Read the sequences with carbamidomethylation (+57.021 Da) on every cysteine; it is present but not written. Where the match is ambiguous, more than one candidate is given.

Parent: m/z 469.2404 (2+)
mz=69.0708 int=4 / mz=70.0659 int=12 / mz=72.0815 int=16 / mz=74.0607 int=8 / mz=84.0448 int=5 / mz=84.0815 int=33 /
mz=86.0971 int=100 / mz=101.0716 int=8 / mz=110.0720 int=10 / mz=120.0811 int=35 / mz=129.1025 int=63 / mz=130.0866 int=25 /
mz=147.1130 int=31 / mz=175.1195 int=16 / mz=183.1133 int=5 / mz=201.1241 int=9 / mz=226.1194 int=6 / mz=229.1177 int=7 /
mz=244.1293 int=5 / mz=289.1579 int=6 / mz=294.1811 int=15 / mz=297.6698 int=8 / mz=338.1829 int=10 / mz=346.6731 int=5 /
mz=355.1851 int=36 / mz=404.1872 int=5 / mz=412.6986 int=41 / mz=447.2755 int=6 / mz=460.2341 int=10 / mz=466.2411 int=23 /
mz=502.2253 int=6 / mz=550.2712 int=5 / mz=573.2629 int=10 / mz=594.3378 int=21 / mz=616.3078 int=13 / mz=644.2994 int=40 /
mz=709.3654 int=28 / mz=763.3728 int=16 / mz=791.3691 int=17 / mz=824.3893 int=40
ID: IDDKQYR - 0.99
Chemical formula: C40H64N12O14
Explained intensity: 57%
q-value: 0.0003
Order not shown by the fragments: none
Fragment assignments: {"y1": 175.1195, "y2": 338.1829, "y3": 466.2411, "y4": 594.3378, "y4++": 297.6698, "y5": 709.3654, "y5++": 355.1851, "y6": 824.3893, "y6++": 412.6986, "b2": 229.1177, "b6": 763.3728, "y4-NH3++": 289.1579, "y5-NH3++": 346.6731, "y6-NH3++": 404.1872, "a2": 201.1241, "prec-H2O++": 460.2341, "internal-DK": 244.1293, "immonium Q-NH3": 84.0448, "immonium K-NH3": 84.0815, "immonium L/I": 86.0971, "immonium Q": 101.0716}

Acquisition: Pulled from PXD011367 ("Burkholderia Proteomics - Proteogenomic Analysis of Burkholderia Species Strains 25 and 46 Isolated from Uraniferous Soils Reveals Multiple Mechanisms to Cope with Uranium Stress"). Material from Burkholderia sp. H5.7(2011) was analysed. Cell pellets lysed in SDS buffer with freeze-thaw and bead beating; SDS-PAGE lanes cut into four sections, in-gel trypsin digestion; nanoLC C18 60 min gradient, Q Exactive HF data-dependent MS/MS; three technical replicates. Sample conditions: strain: SRS-46; genome: SAMN08567954; material: cells; treatment: uranyl nitrate; dose: 1000 µM uranium; time: 1 day; medium: 4 M medium with 0.04% yeast extract. Enzyme used for proteolysis: trypsin.